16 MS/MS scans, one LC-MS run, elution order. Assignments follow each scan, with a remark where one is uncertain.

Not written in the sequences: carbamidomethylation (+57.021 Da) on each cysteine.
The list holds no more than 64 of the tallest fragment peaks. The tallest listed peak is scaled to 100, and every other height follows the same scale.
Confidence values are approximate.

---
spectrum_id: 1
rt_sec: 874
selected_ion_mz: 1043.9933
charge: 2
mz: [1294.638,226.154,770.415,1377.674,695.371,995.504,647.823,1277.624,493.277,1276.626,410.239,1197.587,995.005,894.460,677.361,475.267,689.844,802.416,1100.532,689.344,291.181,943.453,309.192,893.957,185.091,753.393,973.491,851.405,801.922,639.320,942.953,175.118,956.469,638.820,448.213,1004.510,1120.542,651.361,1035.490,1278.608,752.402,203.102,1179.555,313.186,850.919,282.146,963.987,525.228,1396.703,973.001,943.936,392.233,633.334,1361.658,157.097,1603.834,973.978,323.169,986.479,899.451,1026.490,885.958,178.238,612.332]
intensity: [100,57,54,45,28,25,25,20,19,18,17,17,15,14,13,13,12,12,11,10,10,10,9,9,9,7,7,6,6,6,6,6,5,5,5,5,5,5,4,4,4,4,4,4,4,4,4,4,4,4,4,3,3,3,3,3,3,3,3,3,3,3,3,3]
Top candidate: TTPSPKT[Phospho]PPGSGEPPKSGER (near certain, 99%)
Modifications: phosphorylation on T7
Source protein: Microtubule-associated protein tau (Mapt, P10637)
Organism: Mus musculus
Peaks accounted for:
175.12: y1
185.09: b2-H2O
203.10: b2
226.15: PK internal
282.15: b3-H2O
313.19: SPK internal
410.24: PSPK internal
448.21: y4
525.23: PPGSGE internal
612.33: b6
638.82: y13-H2O++
639.32: y13-NH3++
647.82: y13++
689.34: y14-H3PO4++
689.84: y14-H3PO4++ isotope
695.37: b7-H3PO4
752.40: y7-H2O
753.39: y7-NH3
770.42: y7
801.92: y16-H3PO4++
850.92: y16++
893.96: y18-H3PO4++
894.46: y18-H3PO4++ isotope
899.45: y8
942.95: y18++
943.45: y18++ isotope
956.47: y9
995.01: prec-H3PO4++
995.50: prec-H3PO4++ isotope
1026.49: y10-NH3
1035.49: prec-NH3++
1100.53: y11
1179.56: y12-H2O
1197.59: y12
1276.63: y13-H2O
1277.62: y13-NH3
1294.64: y13
1377.67: y14-H3PO4

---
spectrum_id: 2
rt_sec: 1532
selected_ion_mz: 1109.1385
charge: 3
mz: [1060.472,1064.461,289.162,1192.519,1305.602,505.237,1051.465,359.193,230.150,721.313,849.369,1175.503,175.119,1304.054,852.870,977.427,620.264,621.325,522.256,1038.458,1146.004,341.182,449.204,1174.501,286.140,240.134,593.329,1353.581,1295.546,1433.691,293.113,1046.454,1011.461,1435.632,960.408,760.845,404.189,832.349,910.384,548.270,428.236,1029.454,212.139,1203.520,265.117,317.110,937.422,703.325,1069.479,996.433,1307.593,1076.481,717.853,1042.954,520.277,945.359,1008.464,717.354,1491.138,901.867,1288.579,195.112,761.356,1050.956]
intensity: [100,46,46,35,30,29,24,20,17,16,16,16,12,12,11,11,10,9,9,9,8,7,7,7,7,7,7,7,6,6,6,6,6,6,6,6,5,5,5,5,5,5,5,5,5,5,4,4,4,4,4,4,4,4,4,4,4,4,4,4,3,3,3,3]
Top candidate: TKEYVSNDATQS[Phospho]DDEEKLQSQQTDTDGGR (toss-up, 50%); alternatively TKEYVSNDAT[Phospho]QSDDEEKLQSQQTDTDGGR (toss-up, 45%)
Too few site-determining ions to place the modification firmly.
Source protein: WD repeat-containing protein 44 (Wdr44, Q6NVE8)
Organism: Mus musculus
Peaks accounted for for the leading candidate:
175.12: y1
212.14: b2-H2O
230.15: b2
265.12: EY-CO internal
289.16: y3
293.11: EY internal
317.11: SND internal
341.18: b3-H2O
359.19: b3
404.19: y4
505.24: y5
520.28: KEYV internal
522.26: b4
593.33: a5
620.26: y6
621.33: b5
717.35: y13++
717.85: y13++ isotope
721.31: y7
832.35: y8-NH3
849.37: y8
937.42: b8
960.41: y9-NH3
977.43: y9
1008.46: b9
1046.45: y10-H2O
1064.46: y10
1076.48: prec-H3PO4+++
1146.00: y21-H3PO4++
1174.50: y11-H2O
1175.50: y11-NH3
1192.52: y11
1203.52: y22-H3PO4++
1288.58: y12-NH3
1304.05: y24-H3PO4++
1305.60: y12
1353.58: b23++
1433.69: y13

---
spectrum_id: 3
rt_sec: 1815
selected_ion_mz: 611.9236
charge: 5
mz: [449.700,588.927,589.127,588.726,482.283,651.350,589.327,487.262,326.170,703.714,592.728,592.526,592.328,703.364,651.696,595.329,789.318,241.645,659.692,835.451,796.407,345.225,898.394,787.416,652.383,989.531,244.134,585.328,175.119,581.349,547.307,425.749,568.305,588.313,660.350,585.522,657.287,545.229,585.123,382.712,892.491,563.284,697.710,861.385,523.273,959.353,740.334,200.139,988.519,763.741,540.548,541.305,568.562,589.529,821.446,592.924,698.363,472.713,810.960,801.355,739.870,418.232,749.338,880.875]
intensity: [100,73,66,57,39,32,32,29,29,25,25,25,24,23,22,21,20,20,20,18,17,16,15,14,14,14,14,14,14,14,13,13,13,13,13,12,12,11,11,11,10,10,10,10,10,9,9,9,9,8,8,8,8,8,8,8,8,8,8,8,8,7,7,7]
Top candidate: RAHSAQIAKPIRPGHY[Phospho]PASSPTAVHAVR (toss-up, 40%); alternatively RAHSAQIAKPIRPGHYPASS[Phospho]PTAVHAVR (long shot, 35%); alternatively RAHSAQIAKPIRPGHYPAS[Phospho]SPTAVHAVR (long shot, 10%)
Too few site-determining ions to place the modification firmly.
Peaks accounted for for the leading candidate:
175.12: y1
241.65: y4++
326.17: b6++
345.23: y3
382.71: b7++
418.23: b8++
425.75: y8++
482.28: y4
523.27: b5
581.35: y5
588.31: y12-NH3++
592.33: prec-H3PO4^5
592.53: prec-H3PO4^5 isotope
592.73: prec-H3PO4^5 2nd isotope
592.92: prec-H3PO4^5 3rd isotope
652.38: y6
810.96: b15++
835.45: b8

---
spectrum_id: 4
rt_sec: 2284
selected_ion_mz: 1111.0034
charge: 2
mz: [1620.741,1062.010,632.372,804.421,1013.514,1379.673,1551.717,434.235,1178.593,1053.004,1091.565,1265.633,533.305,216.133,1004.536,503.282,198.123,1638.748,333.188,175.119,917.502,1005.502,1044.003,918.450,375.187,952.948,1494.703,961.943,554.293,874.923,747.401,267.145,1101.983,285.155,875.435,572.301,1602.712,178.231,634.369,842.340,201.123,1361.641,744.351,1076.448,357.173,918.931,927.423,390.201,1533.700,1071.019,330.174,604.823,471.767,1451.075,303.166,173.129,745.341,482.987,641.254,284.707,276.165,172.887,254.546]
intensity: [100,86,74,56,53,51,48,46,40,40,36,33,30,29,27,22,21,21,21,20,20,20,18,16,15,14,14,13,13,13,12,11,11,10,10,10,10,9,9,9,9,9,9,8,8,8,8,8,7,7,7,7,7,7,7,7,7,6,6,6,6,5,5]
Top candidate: LSSSKS[Phospho]GDNSSSSLGDVVTGTR (near certain, 98%)
Modifications: phosphorylation on S6
Source protein: Voltage-dependent L-type calcium channel subunit beta-1 (Cacnb1, Q8R3Z5)
Organism: Mus musculus
Peaks accounted for:
173.13: a2
175.12: y1
198.12: SK-H2O internal
201.12: b2
216.13: SK internal
276.17: y2
285.16: SSK-H2O internal
303.17: SSK internal
333.19: y3
357.17: b4-H2O
375.19: b4
390.20: SSSK internal
434.24: y4
503.28: b5
533.31: y5
572.30: b6-H3PO4
632.37: y6
744.35: b8-H3PO4
747.40: y7
804.42: y8
874.92: y18-H3PO4++
917.50: y9
1004.54: y10
1062.01: prec-H3PO4++
1091.57: y11
1178.59: y12
1265.63: y13
1379.67: y14
1494.70: y15
1533.70: y16-H2O
1551.72: y16
1620.74: y17-H3PO4

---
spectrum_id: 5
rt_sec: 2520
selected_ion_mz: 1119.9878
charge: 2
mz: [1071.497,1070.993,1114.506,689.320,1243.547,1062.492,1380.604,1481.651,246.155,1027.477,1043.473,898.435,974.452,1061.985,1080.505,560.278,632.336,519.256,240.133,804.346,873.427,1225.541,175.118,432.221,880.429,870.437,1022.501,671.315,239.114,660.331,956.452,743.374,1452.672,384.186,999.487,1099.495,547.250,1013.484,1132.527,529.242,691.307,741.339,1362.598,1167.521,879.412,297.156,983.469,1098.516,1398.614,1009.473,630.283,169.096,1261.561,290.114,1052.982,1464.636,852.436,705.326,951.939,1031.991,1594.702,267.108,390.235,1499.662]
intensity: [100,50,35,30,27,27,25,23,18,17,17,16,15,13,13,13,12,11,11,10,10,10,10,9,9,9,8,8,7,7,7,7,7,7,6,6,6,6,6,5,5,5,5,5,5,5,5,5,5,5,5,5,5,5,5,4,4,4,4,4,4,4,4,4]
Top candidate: [Gln->pyro-Glu]-QKGSYLTHEAS[Phospho]GLDEQGEAR (near certain, 99%)
Modifications: cyclisation to pyroglutamate on the N-terminus and phosphorylation on S11
Source protein: Cell adhesion molecule 4 (Cadm4, Q8R464)
Organism: Mus musculus
Peaks accounted for:
175.12: y1
239.11: TH internal
240.13: b2
246.16: y2
267.11: HE internal
297.16: b3
384.19: b4
432.22: y4
519.26: a5
529.24: b5-H2O
547.25: b5
560.28: y5
632.34: a6
660.33: b6
671.32: y6-H2O
689.32: y6
741.34: y14-H3PO4++
743.37: b7-H2O
804.35: y7
879.41: y16-H3PO4++
880.43: b8-H2O
898.44: b8
974.45: y9
999.49: a9
1009.47: b9-H2O
1027.48: b9
1043.47: y10-H3PO4
1070.99: prec-H3PO4++
1071.50: prec-H3PO4++ isotope
1080.51: b10-H2O
1098.52: b10
1114.51: y11-H3PO4
1243.55: y12-H3PO4
1380.60: y13-H3PO4
1452.67: b14-H3PO4
1481.65: y14-H3PO4

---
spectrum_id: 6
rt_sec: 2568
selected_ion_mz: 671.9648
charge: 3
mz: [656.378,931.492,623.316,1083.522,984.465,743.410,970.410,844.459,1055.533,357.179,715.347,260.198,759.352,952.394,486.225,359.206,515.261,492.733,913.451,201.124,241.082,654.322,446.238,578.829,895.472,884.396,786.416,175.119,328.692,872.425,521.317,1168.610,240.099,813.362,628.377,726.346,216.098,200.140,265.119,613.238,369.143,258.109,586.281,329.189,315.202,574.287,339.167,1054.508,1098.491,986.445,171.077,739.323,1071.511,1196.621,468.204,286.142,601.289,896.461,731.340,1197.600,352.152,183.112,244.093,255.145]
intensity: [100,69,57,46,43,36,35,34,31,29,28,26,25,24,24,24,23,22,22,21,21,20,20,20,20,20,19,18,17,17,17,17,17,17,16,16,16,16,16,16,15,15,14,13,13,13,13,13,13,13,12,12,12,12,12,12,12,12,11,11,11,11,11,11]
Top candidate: [Gln->pyro-Glu]-QSSVTSQSQDVASLS[Phospho]SPSR (very likely, 85%); alternatively another sequence or form (long shot, 15%)
Modifications: cyclisation to pyroglutamate on the N-terminus and phosphorylation on S15
Source protein: Calcium-transporting ATPase (Atp2b2, S4R1C4)
Organism: Mus musculus
Peaks accounted for:
171.08: a2
175.12: y1
258.11: a3
359.21: y3
446.24: y4
468.20: b5-H2O
486.23: b5
515.26: y5-H3PO4
613.24: y5
786.42: y8-H3PO4
813.36: y7
884.40: y8
1098.49: y10

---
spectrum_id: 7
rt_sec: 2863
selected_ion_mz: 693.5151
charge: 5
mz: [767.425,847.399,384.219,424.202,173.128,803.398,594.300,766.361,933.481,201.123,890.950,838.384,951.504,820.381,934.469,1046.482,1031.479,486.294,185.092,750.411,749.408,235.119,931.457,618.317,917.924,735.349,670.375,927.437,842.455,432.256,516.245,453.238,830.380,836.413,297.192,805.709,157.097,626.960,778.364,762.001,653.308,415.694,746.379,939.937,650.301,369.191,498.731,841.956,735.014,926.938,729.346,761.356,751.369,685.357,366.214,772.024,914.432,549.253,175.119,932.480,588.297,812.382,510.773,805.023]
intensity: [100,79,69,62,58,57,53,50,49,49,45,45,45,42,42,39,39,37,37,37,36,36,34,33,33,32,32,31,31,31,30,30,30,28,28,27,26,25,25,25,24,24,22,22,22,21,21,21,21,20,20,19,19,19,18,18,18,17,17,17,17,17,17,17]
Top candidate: APHWTSASLTEAAAHPHS[Phospho]PEMKDQGGAGEGLSR (toss-up, 45%); alternatively APHWTSASLT[Phospho]EAAAHPHSPEMKDQGGAGEGLSR (long shot, 30%); alternatively APHWT[Phospho]SASLTEAAAHPHSPEMKDQGGAGEGLSR (long shot, 5%); alternatively APHWTS[Phospho]ASLTEAAAHPHSPEMKDQGGAGEGLSR (long shot, 5%); alternatively another sequence or form (long shot, 15%)
Too few site-determining ions to place the modification firmly.
Source protein: Microtubule-associated protein 2 (Map2, P20357)
Organism: Mus musculus
Peaks accounted for for the leading candidate:
175.12: y1
432.26: y4
618.32: y6
653.31: y13++
729.35: y8-NH3
746.38: y8
766.36: b15++
803.40: y9
820.38: b8-H2O
838.38: b8
914.43: y10-NH3
917.92: b18-H3PO4++
931.46: y10
1046.48: y11

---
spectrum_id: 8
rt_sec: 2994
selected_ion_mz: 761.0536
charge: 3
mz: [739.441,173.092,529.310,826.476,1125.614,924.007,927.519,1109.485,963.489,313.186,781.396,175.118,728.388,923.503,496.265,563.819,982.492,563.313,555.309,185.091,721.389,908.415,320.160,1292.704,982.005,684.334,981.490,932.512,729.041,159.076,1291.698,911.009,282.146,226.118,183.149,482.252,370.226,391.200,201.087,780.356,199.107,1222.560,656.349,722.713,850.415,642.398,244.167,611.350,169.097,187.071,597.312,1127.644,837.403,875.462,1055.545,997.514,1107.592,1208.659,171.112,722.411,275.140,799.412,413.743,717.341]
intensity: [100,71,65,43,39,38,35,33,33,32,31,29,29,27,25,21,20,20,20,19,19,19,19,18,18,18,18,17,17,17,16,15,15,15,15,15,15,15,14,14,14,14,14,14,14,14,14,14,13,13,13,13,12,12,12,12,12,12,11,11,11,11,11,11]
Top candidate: TAFPSKLETT[Phospho]PTTSPLPERK (likely, 80%); alternatively TAFPS[Phospho]KLETTPTTSPLPERK (long shot, 5%); alternatively another sequence or form (long shot, 15%)
Too few site-determining ions to place the modification firmly.
Source protein: Leucine-rich repeat-containing protein 7 (Lrrc7, Q80TE7)
Organism: Mus musculus
Peaks accounted for for the leading candidate:
171.11: PT-CO internal
173.09: b2
185.09: PS internal
199.11: PT internal
313.19: y5-NH3++
320.16: b3
370.23: y6++
413.74: y7++
529.31: y4
555.31: PSKLE internal
563.31: y10++
563.82: y10++ isotope
642.40: y5
722.41: y6-NH3
728.39: prec-H3PO4+++
739.44: y6
826.48: y7
927.52: y8
932.51: y17-H3PO4++
981.49: y17++
1125.61: y10
1208.66: y11-H3PO4

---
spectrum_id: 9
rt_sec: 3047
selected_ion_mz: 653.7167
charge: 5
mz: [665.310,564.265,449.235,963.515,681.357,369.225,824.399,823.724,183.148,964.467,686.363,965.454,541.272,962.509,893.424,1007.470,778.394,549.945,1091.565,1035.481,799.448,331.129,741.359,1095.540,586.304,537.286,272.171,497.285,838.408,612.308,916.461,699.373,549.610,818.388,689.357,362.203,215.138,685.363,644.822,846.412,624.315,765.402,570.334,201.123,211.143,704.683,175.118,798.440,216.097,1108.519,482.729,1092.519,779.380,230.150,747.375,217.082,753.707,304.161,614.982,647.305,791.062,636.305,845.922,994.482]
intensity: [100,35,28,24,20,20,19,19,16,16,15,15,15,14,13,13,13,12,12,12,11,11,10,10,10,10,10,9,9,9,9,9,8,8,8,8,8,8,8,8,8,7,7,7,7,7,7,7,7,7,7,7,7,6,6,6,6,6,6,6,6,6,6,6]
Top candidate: ETTKVGT[Phospho]PTDIHSEKELPITNDITDSSQK (toss-up, 60%); alternatively ETTKVGTPTDIHS[Phospho]EKELPITNDITDSSQK (long shot, 10%); alternatively ET[Phospho]TKVGTPTDIHSEKELPITNDITDSSQK (long shot, 10%); alternatively ETT[Phospho]KVGTPTDIHSEKELPITNDITDSSQK (long shot, 5%); alternatively another sequence or form (long shot, 15%)
Too few site-determining ions to place the modification firmly.
Source protein: Ankyrin-2 (Ank2, Q8C8R3)
Organism: Mus musculus
Peaks accounted for for the leading candidate:
362.20: y3
449.24: y4
564.27: y5
647.31: y6-H2O
665.31: y6
699.37: b7-H3PO4
778.39: y7
791.06: y21+++
893.42: y8
965.45: b17-NH3++
1007.47: y9
1108.52: y10

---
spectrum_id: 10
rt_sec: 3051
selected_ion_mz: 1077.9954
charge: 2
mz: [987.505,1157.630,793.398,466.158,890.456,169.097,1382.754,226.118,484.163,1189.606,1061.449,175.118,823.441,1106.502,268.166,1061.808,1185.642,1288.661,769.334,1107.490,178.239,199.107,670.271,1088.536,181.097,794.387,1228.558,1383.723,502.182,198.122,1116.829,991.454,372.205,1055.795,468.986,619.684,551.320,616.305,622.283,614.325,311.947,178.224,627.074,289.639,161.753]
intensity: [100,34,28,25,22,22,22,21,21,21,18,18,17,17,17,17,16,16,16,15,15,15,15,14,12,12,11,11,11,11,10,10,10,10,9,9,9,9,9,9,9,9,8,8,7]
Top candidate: [Acetyl]-SSDTS[Phospho]PAVVTTPPPPSMPHK (toss-up, 45%); alternatively [Acetyl]-S[Phospho]SDTSPAVVTTPPPPSMPHK (long shot, 30%); alternatively [Acetyl]-SS[Phospho]DTSPAVVTTPPPPSMPHK (long shot, 10%); alternatively [Acetyl]-SSDT[Phospho]SPAVVTTPPPPSMPHK (long shot, 5%)
Too few site-determining ions to place the modification firmly.
Source protein: Gamma-adducin (Add3, Q9QYB5)
Organism: Mus musculus
Peaks accounted for for the leading candidate:
268.17: PAV internal
502.18: b5-H3PO4
670.27: b7-H3PO4
769.33: b8-H3PO4
793.40: y7
890.46: y8
987.51: y9
1088.54: y10
1189.61: y11
1288.66: y12

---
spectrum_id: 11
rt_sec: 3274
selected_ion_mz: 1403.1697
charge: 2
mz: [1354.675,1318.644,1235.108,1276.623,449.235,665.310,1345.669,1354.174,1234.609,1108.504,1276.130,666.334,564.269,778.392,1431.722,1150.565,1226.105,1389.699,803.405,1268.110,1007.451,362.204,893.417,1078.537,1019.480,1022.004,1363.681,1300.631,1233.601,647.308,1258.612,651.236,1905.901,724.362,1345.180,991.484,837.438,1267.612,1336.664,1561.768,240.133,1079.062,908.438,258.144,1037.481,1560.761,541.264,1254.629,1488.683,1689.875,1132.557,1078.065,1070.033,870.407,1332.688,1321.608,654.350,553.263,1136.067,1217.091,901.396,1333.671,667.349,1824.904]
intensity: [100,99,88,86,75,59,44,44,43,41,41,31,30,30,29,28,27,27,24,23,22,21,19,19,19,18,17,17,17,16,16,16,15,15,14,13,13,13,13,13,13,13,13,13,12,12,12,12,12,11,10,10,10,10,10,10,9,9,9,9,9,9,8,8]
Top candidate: VGT[Phospho]PTDIHSEKELPITNDITDSSQK (near certain, 98%)
Modifications: phosphorylation on T3
Source protein: Ankyrin-2 (Ank2, Q8C8R3)
Organism: Mus musculus
Peaks accounted for:
240.13: b3-H3PO4
258.14: y2-NH3
362.20: y3
449.24: y4
541.26: PITND internal
553.26: b6-H3PO4
564.27: y5
647.31: y6-H2O
651.24: b6
665.31: y6
666.33: b7-H3PO4
778.39: y7
803.41: b8-H3PO4
893.42: y8
901.40: b8
1007.45: y9
1019.48: b10-H3PO4
1022.00: b19-H3PO4++
1078.07: y19++
1108.50: y10
1217.09: b23-H3PO4++
1226.11: y22-NH3++
1234.61: y22++
1235.11: y22++ isotope
1276.13: y23-H3PO4++
1276.62: b12-H3PO4
1300.63: y12-H2O
1318.64: y12
1321.61: b24-NH3++
1354.17: prec-H3PO4++
1354.68: prec-H3PO4++ isotope
1389.70: b13-H3PO4
1431.72: y13
1560.76: y14
1561.77: y14 isotope

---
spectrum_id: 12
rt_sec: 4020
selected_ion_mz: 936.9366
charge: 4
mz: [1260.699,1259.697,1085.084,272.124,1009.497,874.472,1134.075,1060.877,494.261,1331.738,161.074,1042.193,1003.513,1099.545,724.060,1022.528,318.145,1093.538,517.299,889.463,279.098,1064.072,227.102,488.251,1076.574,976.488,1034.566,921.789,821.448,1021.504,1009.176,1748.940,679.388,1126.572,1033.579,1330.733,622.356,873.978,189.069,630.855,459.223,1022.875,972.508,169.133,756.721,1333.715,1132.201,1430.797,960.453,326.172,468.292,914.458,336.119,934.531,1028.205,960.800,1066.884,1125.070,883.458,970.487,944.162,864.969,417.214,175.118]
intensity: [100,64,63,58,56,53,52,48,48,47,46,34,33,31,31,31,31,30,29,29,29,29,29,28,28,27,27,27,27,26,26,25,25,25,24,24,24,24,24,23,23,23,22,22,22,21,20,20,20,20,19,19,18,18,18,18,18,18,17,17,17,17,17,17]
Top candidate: GMYDGPVFDLT[Phospho]TTPKGGTPAGSTRGS[Phospho]PTRPNPPVR (long shot, 20%); alternatively GMYDGPVFDLTTT[Phospho]PKGGTPAGSTRGS[Phospho]PTRPNPPVR (long shot, 20%); alternatively GMYDGPVFDLT[Phospho]TTPKGGT[Phospho]PAGSTRGSPTRPNPPVR (long shot, 10%); alternatively GMYDGPVFDLTTT[Phospho]PKGGT[Phospho]PAGSTRGSPTRPNPPVR (long shot, 10%); alternatively another sequence or form (toss-up, 40%)
Too few site-determining ions to place the modification firmly.
Peaks accounted for for the leading candidate:
161.07: a2
175.12: y1
189.07: b2
336.12: YDG internal
459.22: PVFD internal
468.29: y4
517.30: y9++
679.39: y6
864.97: y17-H3PO4++
921.79: y26+++
972.51: y20-H3PO4++
1021.50: y20++
1033.58: y9
1085.08: y22-H3PO4++
1093.54: y31+++
1125.07: y22-H2O++
1134.08: y22++

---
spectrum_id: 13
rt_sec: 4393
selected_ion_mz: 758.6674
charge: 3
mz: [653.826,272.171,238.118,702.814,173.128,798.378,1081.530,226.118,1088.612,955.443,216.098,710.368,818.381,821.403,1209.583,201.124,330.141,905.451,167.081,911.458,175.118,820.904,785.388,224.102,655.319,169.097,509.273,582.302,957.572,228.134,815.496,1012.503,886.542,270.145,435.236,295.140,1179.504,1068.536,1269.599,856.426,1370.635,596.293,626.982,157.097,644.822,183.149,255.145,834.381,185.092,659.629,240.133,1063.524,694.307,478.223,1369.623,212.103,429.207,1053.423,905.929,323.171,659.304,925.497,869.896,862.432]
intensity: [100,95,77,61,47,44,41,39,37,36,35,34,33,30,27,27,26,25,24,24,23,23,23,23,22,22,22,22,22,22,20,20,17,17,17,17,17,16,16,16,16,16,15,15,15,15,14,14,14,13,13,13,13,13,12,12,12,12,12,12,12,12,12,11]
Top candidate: SLS[Phospho]PAATVTAELHYEQGS[Phospho]PR (very likely, 95%)
Modifications: phosphorylation on S3 and phosphorylation on S18
Source protein: Phospholipid transfer protein C2CD2L (C2cd2l, Q80X80)
Organism: Mus musculus
Peaks accounted for:
173.13: a2
175.12: y1
201.12: b2
240.13: PAA internal
255.15: y2-NH3
270.15: b3-H3PO4
272.17: y2
478.22: y8-H3PO4++
509.27: b6-H3PO4
655.32: y6-H3PO4
785.39: y14-H3PO4++
818.38: y7-H3PO4
820.90: y15-H3PO4++
821.40: y15-H3PO4++ isotope
834.38: y14++
856.43: y16-H3PO4++
869.90: y15++
955.44: y8-H3PO4
1053.42: y8
1068.54: y9-H3PO4
1369.62: y12-H3PO4
1370.64: y12-H3PO4 isotope

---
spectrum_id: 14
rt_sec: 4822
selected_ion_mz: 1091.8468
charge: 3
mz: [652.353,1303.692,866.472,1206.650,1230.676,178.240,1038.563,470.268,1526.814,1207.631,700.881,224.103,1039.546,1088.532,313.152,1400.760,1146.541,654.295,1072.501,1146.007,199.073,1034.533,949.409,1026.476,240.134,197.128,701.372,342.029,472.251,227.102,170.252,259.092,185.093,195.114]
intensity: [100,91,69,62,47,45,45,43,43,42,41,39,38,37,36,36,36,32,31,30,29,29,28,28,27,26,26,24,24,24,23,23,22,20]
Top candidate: SPGAFDMSGVGGSLAESVGS[Phospho]PPPAATPTPTPPTR (likely, 80%); alternatively SPGAFDMSGVGGSLAES[Phospho]VGSPPPAATPTPTPPTR (long shot, 5%); alternatively another sequence or form (long shot, 15%)
Too few site-determining ions to place the modification firmly.
Source protein: Epsin-1 (Epn1, Q80VP1)
Organism: Mus musculus
Peaks accounted for for the leading candidate:
185.09: b2
195.11: PP internal
224.10: b3-H2O
240.13: PAA internal
313.15: b4
470.27: y4
652.35: y13++
700.88: y14++
866.47: y8
949.41: b10
1038.56: y10
1206.65: y12
1303.69: y13
1400.76: y14
1526.81: y16-H3PO4

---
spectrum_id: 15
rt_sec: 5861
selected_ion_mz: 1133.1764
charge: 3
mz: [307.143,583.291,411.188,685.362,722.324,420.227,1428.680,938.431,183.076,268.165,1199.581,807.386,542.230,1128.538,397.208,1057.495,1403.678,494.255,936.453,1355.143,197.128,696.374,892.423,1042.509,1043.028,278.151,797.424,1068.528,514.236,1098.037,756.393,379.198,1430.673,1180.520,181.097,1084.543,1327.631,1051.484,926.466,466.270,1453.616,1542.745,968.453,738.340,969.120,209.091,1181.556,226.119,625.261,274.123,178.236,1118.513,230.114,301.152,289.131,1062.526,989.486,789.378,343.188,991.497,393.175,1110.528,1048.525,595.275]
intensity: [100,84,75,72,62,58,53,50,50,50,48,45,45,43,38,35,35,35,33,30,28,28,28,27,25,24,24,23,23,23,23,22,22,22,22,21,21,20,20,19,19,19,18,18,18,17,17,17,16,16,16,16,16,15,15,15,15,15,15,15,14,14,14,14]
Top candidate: [Acetyl]-SALT[Phospho]PPTDMPT[Phospho]PTTDKITQAAMETIYLCK (likely, 80%); alternatively [Acetyl]-SALT[Phospho]PPTDMPTPT[Phospho]TDKITQAAMETIYLCK (long shot, 5%); alternatively [Acetyl]-S[Phospho]ALTPPTDMPT[Phospho]PTTDKITQAAMETIYLCK (long shot, 5%)
Too few site-determining ions to place the modification firmly.
Peaks accounted for for the leading candidate:
183.08: b2-H2O
230.11: TQ internal
274.12: LC internal
289.13: y2-H2O
301.15: TQA internal
307.14: y2
397.21: b4-H3PO4
411.19: PPTD internal
420.23: y3
494.26: b5-H3PO4
542.23: PPTDM internal
583.29: y4
696.37: y5
797.42: y6
807.39: b8-H3PO4
926.47: y7
938.43: b9-H3PO4
1057.50: y8
1110.53: y9-H2O
1128.54: y9
1181.56: y20++
1199.58: y10
1327.63: y11
1428.68: y12
Likely interfering peptide: VTEMLVNVLNICSDDELGSEEDGFDGATAAAR, 3+, precursor 1133.52. Ions: y10 936.45, y11 1051.48, y12 1180.52, y15 1453.62

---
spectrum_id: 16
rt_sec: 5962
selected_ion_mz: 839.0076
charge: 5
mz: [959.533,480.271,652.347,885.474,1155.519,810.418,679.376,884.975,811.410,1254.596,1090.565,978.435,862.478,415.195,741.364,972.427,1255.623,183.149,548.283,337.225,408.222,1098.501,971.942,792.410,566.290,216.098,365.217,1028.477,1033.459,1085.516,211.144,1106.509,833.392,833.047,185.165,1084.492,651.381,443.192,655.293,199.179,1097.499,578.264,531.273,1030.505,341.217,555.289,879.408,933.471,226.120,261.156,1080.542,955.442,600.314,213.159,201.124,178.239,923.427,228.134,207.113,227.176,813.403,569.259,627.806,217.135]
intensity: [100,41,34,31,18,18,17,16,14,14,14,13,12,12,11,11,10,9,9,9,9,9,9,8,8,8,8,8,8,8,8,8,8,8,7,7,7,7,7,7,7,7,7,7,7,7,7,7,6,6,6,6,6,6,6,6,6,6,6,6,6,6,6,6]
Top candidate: SQQQKPEEEAVSSSQS[Phospho]PTATEIPGPLGSGLMPPLPFFNK (toss-up, 50%); alternatively SQQQKPEEEAVSSS[Phospho]QSPTATEIPGPLGSGLMPPLPFFNK (long shot, 15%); alternatively SQQQKPEEEAVSS[Phospho]SQSPTATEIPGPLGSGLMPPLPFFNK (long shot, 10%); alternatively SQQQKPEEEAVS[Phospho]SSQSPTATEIPGPLGSGLMPPLPFFNK (long shot, 5%); alternatively another sequence or form (long shot, 20%)
Too few site-determining ions to place the modification firmly.
Peaks accounted for for the leading candidate:
183.15: IP-CO internal
211.14: IP internal
216.10: b2
261.16: y2
365.22: IPGP internal
408.22: y3
480.27: y8++
555.29: y4
569.26: b10-H2O++
578.26: b10++
600.31: b5
627.81: b11++
652.35: y5
655.29: PEEEAV internal
862.48: y7
884.98: y17++
885.47: y17++ isotope
955.44: b8
959.53: y8
1084.49: b9
1090.57: y9
1106.51: b21-H3PO4++
1155.52: b10
1254.60: b11

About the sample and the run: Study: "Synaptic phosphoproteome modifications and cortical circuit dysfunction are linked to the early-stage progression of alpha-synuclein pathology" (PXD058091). Organism of origin: Mus musculus. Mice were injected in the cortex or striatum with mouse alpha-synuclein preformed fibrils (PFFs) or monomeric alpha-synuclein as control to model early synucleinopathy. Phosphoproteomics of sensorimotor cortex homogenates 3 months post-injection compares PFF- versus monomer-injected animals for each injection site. Sample conditions: strain: C57; material: sensorimotor cortex homogenate; treatment: alpha-synuclein preformed fibrils; time: 3 months post-injection; extract: phosphopeptide enrichment (PolyMAC). The protein sample was treated with trypsin for digestion. Measured on Orbitrap Fusion Lumos (HCD).